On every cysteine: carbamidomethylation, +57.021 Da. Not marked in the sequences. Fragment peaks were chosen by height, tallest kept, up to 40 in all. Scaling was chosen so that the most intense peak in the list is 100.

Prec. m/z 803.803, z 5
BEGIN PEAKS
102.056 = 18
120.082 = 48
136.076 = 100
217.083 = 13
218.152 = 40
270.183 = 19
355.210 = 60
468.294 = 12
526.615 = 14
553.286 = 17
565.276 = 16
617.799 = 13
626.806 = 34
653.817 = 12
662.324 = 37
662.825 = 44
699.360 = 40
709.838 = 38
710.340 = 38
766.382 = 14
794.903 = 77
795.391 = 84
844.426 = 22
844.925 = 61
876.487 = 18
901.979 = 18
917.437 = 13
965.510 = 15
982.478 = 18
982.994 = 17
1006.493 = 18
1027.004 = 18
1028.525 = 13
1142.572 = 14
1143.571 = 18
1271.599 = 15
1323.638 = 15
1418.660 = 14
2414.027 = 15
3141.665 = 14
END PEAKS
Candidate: TDLRFQSSAVM[Oxidation]ALQEASEAYLVGLFEDTNLCAIHAK [strong, 90%]
Explained intensity: 71%
Bonds covered: 15 of 35
Residues the ladder does not order: T1-D2, L3-A9, L13-L21, D27-L30, C31-A32, A35-K36
Peak labels: 218.152 y2, 355.210 y3, 468.294 y4, 699.360 y6, 1142.572 y10, 1271.599 y11, 1418.660 y12, 709.838 y12²⁺, 766.382 y13²⁺, 794.903 y14²⁺, 844.426 y15²⁺, 217.083 b2, 1006.493 b9, 553.286 b10²⁺, 626.806 b11²⁺, 1323.638 b12, 662.324 b12²⁺, 917.437 b8-H2O, 617.799 b11-H2O²⁺, 653.817 b12-NH3²⁺, 710.340 b13-NH3²⁺, 270.183 LVG internal, 102.056 imm E, 120.082 imm F, 136.076 imm Y, 662.825 b12²⁺ isotope, 1143.571 y10 isotope

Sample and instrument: The biological source of the sample is Homo sapiens. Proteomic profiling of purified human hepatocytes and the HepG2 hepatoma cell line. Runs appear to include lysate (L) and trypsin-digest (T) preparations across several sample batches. Protease used: trypsin. Fragmentation was done with HCD.